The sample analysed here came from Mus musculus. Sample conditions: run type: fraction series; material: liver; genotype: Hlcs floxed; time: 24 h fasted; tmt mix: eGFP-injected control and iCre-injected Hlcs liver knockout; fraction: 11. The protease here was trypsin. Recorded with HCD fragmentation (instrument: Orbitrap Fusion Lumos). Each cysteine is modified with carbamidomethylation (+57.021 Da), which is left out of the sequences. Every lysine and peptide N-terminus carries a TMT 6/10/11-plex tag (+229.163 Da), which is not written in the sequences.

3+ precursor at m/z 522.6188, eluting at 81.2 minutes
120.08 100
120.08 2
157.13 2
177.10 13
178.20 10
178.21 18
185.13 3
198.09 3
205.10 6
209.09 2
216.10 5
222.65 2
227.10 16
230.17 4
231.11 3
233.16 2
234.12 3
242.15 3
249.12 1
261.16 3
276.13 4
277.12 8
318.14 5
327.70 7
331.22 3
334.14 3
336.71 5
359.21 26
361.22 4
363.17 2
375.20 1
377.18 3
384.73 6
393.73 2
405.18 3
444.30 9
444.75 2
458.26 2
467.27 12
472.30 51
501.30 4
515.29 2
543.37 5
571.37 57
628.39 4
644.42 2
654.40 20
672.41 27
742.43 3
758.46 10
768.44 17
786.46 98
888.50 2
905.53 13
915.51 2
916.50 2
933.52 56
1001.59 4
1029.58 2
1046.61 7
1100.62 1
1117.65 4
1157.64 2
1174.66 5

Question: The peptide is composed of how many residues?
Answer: Peptide length = 12 residues.

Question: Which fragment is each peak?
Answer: imm(F) (120.08); int(LA-CO) (157.13); int(GF-CO) (177.10); int(LA) (185.13); int(TN-H2O) (198.09); int(GF) (205.10); int(TN) (216.10); y2-H2O (227.10); whole tag (230.17); int(FL-CO) (233.16); int(LAG) (242.15); int(FE-CO) (249.12); int(FL) (261.16); int(AGF) (276.13); int(FE) (277.12); a1 (331.22); int(GFE) (334.14); b1 (359.21); int(TNF) (363.17); int(NFL) (375.20); int(AGFE) (405.18); a2 (444.30); b2 (472.30); a3 (543.37); b3 (571.37); a4 (644.42); b4-H2O (654.40); b4 (672.41); a5 (758.46); b5-H2O (768.44); b5 (786.46); a6 (905.53); b6-H2O (915.51); b6-NH3 (916.50); b6 (933.52); b7-NH3 (1029.58); b7 (1046.61); b8-NH3 (1100.62); b8 (1117.65); b9-NH3 (1157.64); b9 (1174.66)

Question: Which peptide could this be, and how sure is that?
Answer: EIVTNFLAGFEP
How sure: 0.99
Competing matches: none

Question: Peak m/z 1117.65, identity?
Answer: That peak, m/z 1117.65, is b8: the first 8 residues (EIVTNFLA), charge 1+.